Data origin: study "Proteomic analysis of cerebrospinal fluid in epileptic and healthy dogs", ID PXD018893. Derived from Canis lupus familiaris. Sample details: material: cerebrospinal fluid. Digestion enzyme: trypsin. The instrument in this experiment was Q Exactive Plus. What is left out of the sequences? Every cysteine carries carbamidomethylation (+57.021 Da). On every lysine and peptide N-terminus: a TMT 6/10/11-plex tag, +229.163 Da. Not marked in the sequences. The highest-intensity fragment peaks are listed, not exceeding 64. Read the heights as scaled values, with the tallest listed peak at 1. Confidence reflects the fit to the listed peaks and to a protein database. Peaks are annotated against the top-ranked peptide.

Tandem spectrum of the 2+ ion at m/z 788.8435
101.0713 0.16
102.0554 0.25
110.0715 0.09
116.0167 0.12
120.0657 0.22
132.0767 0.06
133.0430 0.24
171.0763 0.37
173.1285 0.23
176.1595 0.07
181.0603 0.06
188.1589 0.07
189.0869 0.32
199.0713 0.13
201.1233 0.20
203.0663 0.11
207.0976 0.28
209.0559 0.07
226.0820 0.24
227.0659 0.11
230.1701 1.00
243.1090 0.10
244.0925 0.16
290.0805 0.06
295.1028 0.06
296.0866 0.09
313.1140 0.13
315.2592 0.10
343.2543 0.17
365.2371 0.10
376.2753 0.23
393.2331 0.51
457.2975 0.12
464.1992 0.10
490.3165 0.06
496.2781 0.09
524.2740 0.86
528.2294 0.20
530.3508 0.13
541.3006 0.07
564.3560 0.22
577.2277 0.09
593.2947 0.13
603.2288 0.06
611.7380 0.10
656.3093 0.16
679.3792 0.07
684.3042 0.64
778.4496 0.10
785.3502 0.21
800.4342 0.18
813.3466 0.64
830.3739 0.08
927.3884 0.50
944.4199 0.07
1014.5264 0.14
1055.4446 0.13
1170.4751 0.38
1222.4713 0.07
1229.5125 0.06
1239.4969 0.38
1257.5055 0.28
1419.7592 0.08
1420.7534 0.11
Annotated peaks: 120.0657: y_1 +T, 207.0976: y_2 +S, 393.2331: b_1 +Y, 524.2740: b_2 +M, 684.3042: b_3 +C, 813.3466: b_4 +E, 927.3884: b_5 +N, 1055.4446: b_6 +Q, 1170.4751: b_7 +D, 1257.5055: b_8 +S, 102.0554: y_1-H2O, 189.0869: y_2-H2O, 1239.4969: b_8-H2O, 365.2371: a_1, 496.2781: a_2, 656.3093: a_3, 785.3502: a_4, 1229.5125: a_8, 173.1285: internal SI-CO, 201.1233: internal SI, 203.0663: internal DS, 226.0820: internal EN-H2O, 243.1090: internal NQ, 244.0925: internal EN, 290.0805: internal CE, 101.0713: Imm-Q, 133.0430: Imm-C(cam), 230.1701: intact tag
Call: YMCENQDSIST
Match confidence: 99%
Modifications: only the fixed ones; Elemental formula: C61[13C]4H102N15[15N]O25S2; Calculated monoisotopic mass: 1575.6748 Da; Precursor error: -1.5 ppm; Intensity explained: 67%; Bond coverage: 10 of 10; Protein: Albumin (ALB, P49822); Protein's organism: Canis lupus; Neutral mass: 1575.672 Da; Termini: one end was not made by the enzyme